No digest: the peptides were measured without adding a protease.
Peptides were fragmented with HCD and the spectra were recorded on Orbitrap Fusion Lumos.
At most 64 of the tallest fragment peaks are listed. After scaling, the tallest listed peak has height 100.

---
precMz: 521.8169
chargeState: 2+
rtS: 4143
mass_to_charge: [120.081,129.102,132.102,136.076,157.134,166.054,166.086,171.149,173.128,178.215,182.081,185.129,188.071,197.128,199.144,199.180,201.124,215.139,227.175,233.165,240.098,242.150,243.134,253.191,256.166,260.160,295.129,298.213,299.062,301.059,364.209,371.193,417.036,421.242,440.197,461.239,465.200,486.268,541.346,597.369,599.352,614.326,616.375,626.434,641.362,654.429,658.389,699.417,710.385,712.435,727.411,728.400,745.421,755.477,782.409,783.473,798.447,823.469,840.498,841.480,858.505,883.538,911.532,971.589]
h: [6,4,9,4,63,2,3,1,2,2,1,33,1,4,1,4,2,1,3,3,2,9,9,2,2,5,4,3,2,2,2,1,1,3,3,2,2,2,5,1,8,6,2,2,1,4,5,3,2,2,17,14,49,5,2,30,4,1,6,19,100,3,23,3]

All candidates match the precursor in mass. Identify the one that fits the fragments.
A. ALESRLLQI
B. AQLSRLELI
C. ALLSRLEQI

Best fit: C
Series b and y, matched ions: 7 for A, 4 for B and 12 for C.

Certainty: 0.99
Identified fragments:
  132.10 y1
  260.16 y2
  658.39 y5
  745.42 y6
  858.51 y7
  971.59 y8
  185.13 b2
  298.21 b3
  541.35 b5
  654.43 b6
  783.47 b7
  911.53 b8
  242.15 y2-H2O
  243.13 y2-NH3
  371.19 y3-H2O
  641.36 y5-NH3
  727.41 y6-H2O
  728.40 y6-NH3
  364.21 y6-H2O 2+
  840.50 y7-H2O
  841.48 y7-NH3
  421.24 y7-NH3 2+
  157.13 a2
  626.43 a6
  755.48 a7
  883.54 a8
  173.13 LS-CO internal
  199.18 LL-CO internal
  201.12 LS internal
  227.18 LL internal
  486.27 SRLE internal